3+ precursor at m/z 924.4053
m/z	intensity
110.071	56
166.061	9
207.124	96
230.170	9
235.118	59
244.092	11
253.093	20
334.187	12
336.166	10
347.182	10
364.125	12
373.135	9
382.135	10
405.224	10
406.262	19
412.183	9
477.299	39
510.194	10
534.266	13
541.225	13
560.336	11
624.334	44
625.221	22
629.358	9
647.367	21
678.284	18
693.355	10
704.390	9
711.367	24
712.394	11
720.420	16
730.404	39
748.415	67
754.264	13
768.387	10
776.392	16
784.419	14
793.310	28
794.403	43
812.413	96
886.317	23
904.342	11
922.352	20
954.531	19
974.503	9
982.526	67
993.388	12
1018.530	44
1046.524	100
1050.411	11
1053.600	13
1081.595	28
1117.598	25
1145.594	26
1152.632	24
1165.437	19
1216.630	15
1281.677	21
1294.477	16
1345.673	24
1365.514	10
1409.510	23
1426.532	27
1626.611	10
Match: (tmtpro)-TAM(ox)STPHVAEPAENEHDEQDEN (strong)
Mass error: -0.3 ppm
Backbone bonds with an ion: 10 of 21
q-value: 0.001
Source protein: Moesin (Msn, P26041)
Precursor neutral mass: 2770.194 Da
Fragment ions: 110.071 H immonium, 244.092 y2-H2O, 334.187 internal PHV, 336.166 internal TPH, 364.125 internal EHD-H2O, 373.135 internal ENE, 382.135 internal EHD, 405.224 internal PHVA, 406.262 b1, 412.183 internal PAEN, 477.299 b2, 510.194 internal ENEH, 534.266 internal PHVAE, 541.225 internal PAENE, 560.336 b3-CH4SO, 624.334 b3, 647.367 b4-CH4SO, 678.284 internal PAENEH, 693.355 b4-H2O, 711.367 b4, 748.415 b5-CH4SO, 784.419 a5, 794.403 b5-H2O, 812.413 b5, 886.317 y7, 982.526 b7-CH4SO, 1018.530 a7, 1046.524 b7, 1081.595 b8-CH4SO, 1117.598 a8, 1145.594 b8, 1152.632 b9-CH4SO, 1216.630 b9, 1281.677 b10-CH4SO, 1345.673 b10, 1409.510 y12-NH3, 1426.532 y12, 1626.611 y14

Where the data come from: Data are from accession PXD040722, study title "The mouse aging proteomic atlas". Sampled organism(s): Mus musculus. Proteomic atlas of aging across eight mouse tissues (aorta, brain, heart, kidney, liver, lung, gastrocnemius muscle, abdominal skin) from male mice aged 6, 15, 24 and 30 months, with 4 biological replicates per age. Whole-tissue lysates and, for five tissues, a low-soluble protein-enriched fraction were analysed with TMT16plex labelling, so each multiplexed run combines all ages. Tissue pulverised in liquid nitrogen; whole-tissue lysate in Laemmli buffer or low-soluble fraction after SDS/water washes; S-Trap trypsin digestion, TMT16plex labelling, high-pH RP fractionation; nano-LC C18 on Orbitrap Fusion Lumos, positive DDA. Sample conditions: strain: C57BL/6J; genotype: wild type; mixed in run: ages 6, 15, 24 and 30 months. The protease here was trypsin. Instrument for these spectra: Orbitrap Fusion Lumos.